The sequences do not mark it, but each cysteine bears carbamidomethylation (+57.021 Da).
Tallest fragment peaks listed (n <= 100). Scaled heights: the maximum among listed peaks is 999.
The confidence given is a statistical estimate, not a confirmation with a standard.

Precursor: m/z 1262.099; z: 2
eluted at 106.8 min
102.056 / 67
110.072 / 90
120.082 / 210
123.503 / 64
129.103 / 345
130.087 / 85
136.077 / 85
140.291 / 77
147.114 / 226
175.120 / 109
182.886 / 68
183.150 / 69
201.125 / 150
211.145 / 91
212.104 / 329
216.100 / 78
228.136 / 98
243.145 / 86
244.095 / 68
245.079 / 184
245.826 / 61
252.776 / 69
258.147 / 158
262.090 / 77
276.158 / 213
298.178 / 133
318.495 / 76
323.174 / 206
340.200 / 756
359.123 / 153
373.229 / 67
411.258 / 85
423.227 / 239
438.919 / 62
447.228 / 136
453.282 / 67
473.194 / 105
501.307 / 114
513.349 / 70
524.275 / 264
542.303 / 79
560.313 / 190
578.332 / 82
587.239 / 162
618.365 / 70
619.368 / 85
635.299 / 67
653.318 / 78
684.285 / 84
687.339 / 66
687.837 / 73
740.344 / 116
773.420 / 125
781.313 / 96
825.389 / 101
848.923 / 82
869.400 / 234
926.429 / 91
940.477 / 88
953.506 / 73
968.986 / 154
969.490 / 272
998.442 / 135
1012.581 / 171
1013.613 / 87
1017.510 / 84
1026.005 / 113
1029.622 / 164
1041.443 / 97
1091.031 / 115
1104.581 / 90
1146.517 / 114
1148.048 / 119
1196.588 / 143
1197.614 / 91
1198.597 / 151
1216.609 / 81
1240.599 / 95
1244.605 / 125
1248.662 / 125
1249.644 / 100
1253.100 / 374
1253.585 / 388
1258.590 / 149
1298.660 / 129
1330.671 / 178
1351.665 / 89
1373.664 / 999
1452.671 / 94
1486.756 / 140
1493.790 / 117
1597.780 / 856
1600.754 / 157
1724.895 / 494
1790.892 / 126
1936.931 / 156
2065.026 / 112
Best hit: EVDENPNKPIELFESEETFEK
Posterior probability: 99%
Modified residues: none
Chemical formula: C111H167N25O42
Intensity explained: 44%
Bond coverage: 13 of 20
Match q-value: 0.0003
Source protein: Uncharacterized protein (CAALFM_C303920WA, A0A1D8PJT6)
Organism: Candida albicans
Order not fixed by the main ion series: E1-V2, D3-E4, N7-K8, P9-E11, L12-F13, S15-E16
Annotation:
1597.780: y(13)
340.200: int(PNK)
1253.585: precursor-NH3++
1253.100: precursor-H2O++
129.103: y(1)-H2O
969.490: y(16)++ iso1
524.275: y(4)
423.227: y(3)
869.400: y(7)
147.114: y(1)
276.158: y(2)
120.082: imm F
587.239: b(5)
258.147: y(2)-H2O
968.986: y(16)++
359.123: int(DEN)
201.125: a(2)
1258.590: y(10)
998.442: y(8)
1148.048: y(19)++
1026.005: y(17)++
473.194: b(4)
781.313: b(7)-NH3
1240.599: y(10)-H2O
926.429: b(8)
130.087: y(1)-NH3
684.285: b(6)
1017.510: y(17)-NH3++
653.318: y(5)
102.056: a(1)
453.282: int(NKPI)
635.299: y(5)-H2O

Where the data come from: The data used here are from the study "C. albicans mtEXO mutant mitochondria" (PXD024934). Material from Candida albicans was analysed. The peptides come from proteins digested with trypsin. The fragmentation method was HCD, and the measurements were made on LTQ Orbitrap Elite.